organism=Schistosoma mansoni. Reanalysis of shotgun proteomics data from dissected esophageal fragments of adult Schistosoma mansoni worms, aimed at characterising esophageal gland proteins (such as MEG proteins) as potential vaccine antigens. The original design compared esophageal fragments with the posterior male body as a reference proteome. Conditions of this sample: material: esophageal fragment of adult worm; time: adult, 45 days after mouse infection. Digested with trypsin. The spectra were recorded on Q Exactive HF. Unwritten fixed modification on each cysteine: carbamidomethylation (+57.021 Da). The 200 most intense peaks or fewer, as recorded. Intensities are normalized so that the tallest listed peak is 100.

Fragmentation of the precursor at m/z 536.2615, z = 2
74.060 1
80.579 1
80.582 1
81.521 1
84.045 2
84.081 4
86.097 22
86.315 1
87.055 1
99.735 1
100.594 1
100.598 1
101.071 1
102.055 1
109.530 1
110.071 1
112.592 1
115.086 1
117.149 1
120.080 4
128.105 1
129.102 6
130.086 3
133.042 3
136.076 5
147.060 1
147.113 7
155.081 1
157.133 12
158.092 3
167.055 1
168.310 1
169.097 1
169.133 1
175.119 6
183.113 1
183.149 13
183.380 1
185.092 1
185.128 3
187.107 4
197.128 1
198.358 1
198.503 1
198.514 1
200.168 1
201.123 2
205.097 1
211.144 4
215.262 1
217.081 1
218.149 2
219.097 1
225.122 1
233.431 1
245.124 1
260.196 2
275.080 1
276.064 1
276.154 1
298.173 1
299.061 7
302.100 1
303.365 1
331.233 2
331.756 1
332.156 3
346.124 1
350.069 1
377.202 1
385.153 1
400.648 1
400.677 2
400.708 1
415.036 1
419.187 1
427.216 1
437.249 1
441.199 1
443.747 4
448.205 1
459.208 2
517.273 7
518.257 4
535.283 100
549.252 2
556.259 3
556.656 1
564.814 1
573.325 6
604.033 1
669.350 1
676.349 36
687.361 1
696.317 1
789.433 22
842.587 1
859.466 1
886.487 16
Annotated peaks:
* 147.113 = y1 +K
* 276.154 = y2 +E
* 377.202 = y3 +T
* 573.325 = y5 +PV
* 687.361 = y6 +N
* 225.122 = b2 +[Gln->pyro-Glu]-QL
* 385.153 = b3 +C
* 129.102 = y1-H2O
* 130.086 = y1-NH3
* 669.350 = y6-H2O
* 84.045 = a1
* 197.128 = a2
* 74.060 = Imm-T
* 84.081 = Imm-K-NH3
* 86.097 = Imm-L/I
* 87.055 = Imm-N
* 101.071 = Imm-Q
* 102.055 = Imm-E
* 133.042 = Imm-C(cam)
Rank 1: [Gln->pyro-Glu]-QLCNPVTEK [0.99]
Modified residues: cyclisation to pyroglutamate on the N-terminus; Formula: C45H74N12O16S; Theoretical neutral mass: 1070.5066 Da; Intensity explained: 17%; Bond coverage: 6 of 8; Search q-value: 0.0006; From protein: Calpain catalytic domain-containing protein (A0A5K4F2L7); Residues: 641-649; Neutral mass: 1070.508 Da
Looks chimeric with: ALPLSEELAK (2+), giving b2 185.128, y2 218.149, y3 331.233, y6 676.349, y7 789.433, y8 886.487